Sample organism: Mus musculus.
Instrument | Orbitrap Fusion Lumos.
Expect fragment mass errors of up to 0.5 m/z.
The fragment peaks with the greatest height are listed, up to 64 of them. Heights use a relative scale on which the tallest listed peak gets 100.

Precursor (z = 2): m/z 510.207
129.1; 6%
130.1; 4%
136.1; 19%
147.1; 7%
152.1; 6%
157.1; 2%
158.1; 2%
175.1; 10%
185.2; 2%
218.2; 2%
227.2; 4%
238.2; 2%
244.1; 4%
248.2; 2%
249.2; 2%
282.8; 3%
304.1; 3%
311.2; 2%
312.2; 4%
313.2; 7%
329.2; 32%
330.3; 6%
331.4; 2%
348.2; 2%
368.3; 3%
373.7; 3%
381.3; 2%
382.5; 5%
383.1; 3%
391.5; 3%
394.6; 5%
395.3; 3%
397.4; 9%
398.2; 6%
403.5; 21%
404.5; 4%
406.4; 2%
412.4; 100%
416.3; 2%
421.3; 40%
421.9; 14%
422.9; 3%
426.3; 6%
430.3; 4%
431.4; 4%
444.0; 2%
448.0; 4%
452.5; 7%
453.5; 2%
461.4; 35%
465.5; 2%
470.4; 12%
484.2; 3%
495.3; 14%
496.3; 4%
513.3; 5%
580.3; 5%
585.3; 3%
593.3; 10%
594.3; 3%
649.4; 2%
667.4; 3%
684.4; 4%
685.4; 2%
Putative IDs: {"RPS(ph)AVSS(ph)R": "65%", "RPSAVS(ph)S(ph)R": "15%", "RPS(ph)AVS(ph)SR": "10%"}
The peaks do not settle the modification site.
Annotation under the best match:
y1 175.1
b3 421.3
y1-NH3 158.1
y2-H3PO4 244.1
y4-H3PO4 430.3
b6-H3PO4 580.3
a1 129.1
precursor-H3PO4²⁺ 461.4